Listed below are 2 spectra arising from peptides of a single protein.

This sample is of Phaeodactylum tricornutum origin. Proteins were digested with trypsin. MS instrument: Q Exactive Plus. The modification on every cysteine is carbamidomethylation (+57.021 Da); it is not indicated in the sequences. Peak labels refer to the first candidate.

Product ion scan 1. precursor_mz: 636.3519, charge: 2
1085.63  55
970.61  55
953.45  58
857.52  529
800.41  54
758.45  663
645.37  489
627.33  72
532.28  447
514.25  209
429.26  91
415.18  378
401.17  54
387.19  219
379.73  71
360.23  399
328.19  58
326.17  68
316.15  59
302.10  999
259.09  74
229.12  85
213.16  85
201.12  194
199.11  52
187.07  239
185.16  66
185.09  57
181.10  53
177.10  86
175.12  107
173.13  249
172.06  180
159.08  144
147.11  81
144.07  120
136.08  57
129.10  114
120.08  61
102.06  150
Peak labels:
  175.12 y1
  360.23 y3
  532.28 y5
  645.37 y6
  758.45 y7
  379.73 y7++
  857.52 y8
  429.26 y8++
  1085.63 y10
  187.07 b2
  302.10 b3
  415.18 b4
  514.25 b5
  627.33 b6
  159.08 a2
  387.19 a4
  185.16 int IV-CO
  201.12 int DI-CO
  213.16 int IV
  229.12 int DI
  328.19 int DIV
Likeliest peptide: DADIVLIGDKGR
Posterior probability: 0.99

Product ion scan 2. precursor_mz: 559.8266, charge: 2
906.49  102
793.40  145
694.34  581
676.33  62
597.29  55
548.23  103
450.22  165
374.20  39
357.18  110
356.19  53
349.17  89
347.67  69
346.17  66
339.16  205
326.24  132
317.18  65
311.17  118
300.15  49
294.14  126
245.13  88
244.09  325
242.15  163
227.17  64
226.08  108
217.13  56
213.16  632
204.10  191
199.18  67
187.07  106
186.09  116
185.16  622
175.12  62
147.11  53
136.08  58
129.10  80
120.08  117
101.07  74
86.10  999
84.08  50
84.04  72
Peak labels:
  147.11 y1
  349.17 y3
  450.22 y4
  597.29 y5
  694.34 y6
  347.67 y6++
  793.40 y7
  906.49 y8
  213.16 b2
  326.24 b3
  129.10 y1-H2O
  676.33 y6-H2O
  185.16 a2
  199.18 int LI-CO
  217.13 int PF-CO
  227.17 int LI
  245.13 int PF
  346.17 int PFT
  548.23 int PFTSD
  84.08 imm K-NH3
  86.10 imm L/I
  120.08 imm F
Likeliest peptide: VLIVPFTSDK
Posterior probability: 0.99

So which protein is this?
ATP synthase subunit gamma, mitochondrial (PHATRDRAFT_18398, B7FTE2).

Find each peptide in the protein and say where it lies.
VLIVPFTSDK (93-102), DADIVLIGDKGR (129-140).

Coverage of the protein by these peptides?
Residue count: 22 covered of 305 total (7%).